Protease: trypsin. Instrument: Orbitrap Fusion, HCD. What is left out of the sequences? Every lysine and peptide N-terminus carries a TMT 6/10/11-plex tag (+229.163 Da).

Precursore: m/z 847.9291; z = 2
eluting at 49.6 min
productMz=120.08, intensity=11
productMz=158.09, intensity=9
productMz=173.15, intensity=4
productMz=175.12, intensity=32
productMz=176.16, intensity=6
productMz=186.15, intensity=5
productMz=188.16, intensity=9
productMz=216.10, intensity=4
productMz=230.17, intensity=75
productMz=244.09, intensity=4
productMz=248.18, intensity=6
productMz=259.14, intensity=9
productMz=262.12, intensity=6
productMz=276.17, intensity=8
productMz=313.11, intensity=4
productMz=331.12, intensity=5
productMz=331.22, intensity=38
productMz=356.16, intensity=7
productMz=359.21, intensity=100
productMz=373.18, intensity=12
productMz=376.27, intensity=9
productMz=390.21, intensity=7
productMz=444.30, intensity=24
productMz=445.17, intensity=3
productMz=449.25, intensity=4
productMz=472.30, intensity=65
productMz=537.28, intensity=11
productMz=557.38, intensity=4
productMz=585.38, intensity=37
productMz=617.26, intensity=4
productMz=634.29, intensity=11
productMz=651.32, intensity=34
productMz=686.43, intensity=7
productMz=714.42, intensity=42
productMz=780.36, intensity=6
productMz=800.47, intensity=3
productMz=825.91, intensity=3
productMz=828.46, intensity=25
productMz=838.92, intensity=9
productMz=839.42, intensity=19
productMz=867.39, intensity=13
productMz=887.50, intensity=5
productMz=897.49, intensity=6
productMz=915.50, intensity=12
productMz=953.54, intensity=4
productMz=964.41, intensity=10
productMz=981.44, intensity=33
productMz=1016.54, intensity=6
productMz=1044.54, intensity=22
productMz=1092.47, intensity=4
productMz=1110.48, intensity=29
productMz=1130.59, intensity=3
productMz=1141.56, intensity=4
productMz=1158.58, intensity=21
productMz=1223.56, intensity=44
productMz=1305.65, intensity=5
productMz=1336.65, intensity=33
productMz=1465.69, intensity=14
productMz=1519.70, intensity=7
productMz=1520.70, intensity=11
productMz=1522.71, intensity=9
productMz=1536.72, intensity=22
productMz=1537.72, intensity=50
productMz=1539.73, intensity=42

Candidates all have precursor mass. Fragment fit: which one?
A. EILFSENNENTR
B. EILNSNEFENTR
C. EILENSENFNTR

Choice C (EILENSENFNTR). The b and y ion matches total 10 for A, 10 for B and 20 for C.

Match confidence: 99%
Peak labels:
immonium F 120.08
y1-NH3 158.09
y1 175.12
internal NT 216.10
intact tag 230.17
internal EN 244.09
y2-NH3 259.14
internal NF 262.12
y2 276.17
internal ENS-H2O 313.11
internal ENS 331.12
a1 331.22
b1 359.21
y3-NH3 373.18
y3 390.21
a2 444.30
internal NSEN 445.17
b2 472.30
y4 537.28
a3 557.38
b3 585.38
y5-NH3 634.29
y5 651.32
a4 686.43
b4 714.42
y6 780.36
a5 800.47
b5 828.46
precursor-H2O++ 838.92
precursor-NH3++ 839.42
y7 867.39
a6 887.50
b6-H2O 897.49
b6 915.50
y8-NH3 964.41
y8 981.44
a7 1016.54
b7 1044.54
y9-H2O 1092.47
y9 1110.48
a8 1130.59
b8-NH3 1141.56
b8 1158.58
y10 1223.56
b9 1305.65
y11 1336.65